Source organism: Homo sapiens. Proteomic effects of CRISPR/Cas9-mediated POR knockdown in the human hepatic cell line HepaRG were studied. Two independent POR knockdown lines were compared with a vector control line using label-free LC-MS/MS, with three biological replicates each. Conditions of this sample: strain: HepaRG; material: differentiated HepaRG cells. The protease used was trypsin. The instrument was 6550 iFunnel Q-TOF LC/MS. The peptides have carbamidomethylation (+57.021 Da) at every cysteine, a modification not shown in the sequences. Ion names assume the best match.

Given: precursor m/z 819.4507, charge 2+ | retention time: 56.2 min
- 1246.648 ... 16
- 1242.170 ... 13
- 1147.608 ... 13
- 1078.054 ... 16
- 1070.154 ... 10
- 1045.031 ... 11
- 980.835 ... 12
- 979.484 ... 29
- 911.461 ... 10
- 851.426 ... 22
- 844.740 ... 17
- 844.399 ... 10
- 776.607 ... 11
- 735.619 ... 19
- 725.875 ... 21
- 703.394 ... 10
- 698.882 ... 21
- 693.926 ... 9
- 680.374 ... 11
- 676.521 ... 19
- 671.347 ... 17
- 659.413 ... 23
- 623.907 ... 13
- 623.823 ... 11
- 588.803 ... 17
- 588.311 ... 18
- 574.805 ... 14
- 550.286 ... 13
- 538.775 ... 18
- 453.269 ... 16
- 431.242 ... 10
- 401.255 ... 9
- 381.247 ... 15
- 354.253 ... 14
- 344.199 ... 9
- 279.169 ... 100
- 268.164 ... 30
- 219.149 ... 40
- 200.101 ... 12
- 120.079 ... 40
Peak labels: 279.169 = y2 +FL | 659.413 = y6 | 851.426 = b8 | 979.484 = b9 +Q | 1246.648 = b12 +PVA | 219.149 = a2 | 268.164 = int(PVA) | 381.247 = int(PVAI) | 120.079 = immonium F
Candidate: FVSLEGFAQPVAIFL
Conf.: highly likely
Chemical formula: C81H120N16O20
Backbone bonds with an ion: 4 of 14
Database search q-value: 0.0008
Peptide ends: one end was not made by the enzyme